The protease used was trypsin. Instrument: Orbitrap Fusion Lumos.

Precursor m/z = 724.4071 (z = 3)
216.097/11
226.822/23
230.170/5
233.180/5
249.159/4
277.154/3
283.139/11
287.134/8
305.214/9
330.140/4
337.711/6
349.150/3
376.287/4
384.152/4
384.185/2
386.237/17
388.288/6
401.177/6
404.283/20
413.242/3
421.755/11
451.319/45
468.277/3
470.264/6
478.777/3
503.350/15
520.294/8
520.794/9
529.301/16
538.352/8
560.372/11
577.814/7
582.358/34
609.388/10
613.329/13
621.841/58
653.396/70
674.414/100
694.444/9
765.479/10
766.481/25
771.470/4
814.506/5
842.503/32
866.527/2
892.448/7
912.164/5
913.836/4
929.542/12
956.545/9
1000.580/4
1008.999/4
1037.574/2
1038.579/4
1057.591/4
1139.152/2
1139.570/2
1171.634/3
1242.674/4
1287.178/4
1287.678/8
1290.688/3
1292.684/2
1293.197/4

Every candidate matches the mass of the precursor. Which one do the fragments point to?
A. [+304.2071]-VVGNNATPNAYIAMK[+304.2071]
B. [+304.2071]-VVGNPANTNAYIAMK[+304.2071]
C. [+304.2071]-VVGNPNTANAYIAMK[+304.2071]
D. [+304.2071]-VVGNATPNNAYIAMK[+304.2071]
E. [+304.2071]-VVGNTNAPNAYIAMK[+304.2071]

Option B: [+304.2071]-VVGNPANTNAYIAMK[+304.2071]. The b and y ions that match come to 13 for A, 16 for B, 14 for C, 13 for D and 13 for E.

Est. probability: 0.99
Peak annotations: 216.10 -> NT internal, 249.16 -> YI-CO internal, 277.15 -> YI internal, 283.14 -> NPA internal, 287.13 -> ANT internal, 305.21 -> whole tag, 330.14 -> NTN internal, 349.15 -> NAY internal, 376.29 -> a1, 384.19 -> PANT internal, 401.18 -> ANTN internal, 404.28 -> b1, 451.32 -> y1, 503.35 -> b2, 560.37 -> b3, 582.36 -> y2, 653.40 -> y3, 674.41 -> b4, 766.48 -> y4, 771.47 -> b5, 814.51 -> a6, 842.50 -> b6, 929.54 -> y5, 956.55 -> b7, 1000.58 -> y6, 1057.59 -> b8, 1171.63 -> b9, 1242.67 -> b10